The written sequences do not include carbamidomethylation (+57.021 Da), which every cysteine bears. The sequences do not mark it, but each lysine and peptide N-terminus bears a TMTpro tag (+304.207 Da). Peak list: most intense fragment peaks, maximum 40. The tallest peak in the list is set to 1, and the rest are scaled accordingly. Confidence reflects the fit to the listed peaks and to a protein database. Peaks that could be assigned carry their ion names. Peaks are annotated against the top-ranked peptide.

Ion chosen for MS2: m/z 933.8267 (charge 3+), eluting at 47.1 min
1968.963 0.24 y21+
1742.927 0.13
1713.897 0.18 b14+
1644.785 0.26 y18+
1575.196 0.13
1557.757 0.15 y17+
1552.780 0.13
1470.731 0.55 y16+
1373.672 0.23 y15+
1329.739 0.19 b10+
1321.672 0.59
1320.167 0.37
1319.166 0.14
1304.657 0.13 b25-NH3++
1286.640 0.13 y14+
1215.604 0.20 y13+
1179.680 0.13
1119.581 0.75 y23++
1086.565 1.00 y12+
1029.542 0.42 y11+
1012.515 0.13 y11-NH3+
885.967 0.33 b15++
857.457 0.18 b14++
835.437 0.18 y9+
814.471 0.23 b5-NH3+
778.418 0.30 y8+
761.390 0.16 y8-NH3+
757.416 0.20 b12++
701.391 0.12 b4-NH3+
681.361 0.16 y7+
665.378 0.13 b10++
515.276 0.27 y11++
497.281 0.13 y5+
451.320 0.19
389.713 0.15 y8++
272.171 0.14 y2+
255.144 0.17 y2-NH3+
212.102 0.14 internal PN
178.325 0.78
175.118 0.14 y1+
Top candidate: AADRLPNLSSPSAEGPPGPPSGPAPR
Estimated confidence: very strong, 99%
Runners-up: nothing close
Calculated mass: 2798.4636 Da; Bonds covered: 16 of 25; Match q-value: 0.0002; Source protein: Target of Myb1 membrane trafficking protein (TOM1, O60784); Protein positions: 453-478; Species: Homo sapiens; Observed mass: 2798.458 Da; Stretches of unproven order: A1-D3, R4-L5, P6-L8, P20-S21, G22-A24

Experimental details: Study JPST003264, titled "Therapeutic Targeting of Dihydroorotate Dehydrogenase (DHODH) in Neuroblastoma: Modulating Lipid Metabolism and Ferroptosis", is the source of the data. Origin (species): Homo sapiens. Recorded for this sample: strain: SK-N-BE(2)C; material: cells; medium: DMEM with 10% fetal bovine serum; mixed conditions: Regorafenib vs DMSO vehicle, DHODH shRNA knockdown vs LacZ control; fraction: fraction 7. The peptides come from proteins digested with trypsin. Precursors were fragmented using HCD; instrument: Orbitrap Fusion Lumos.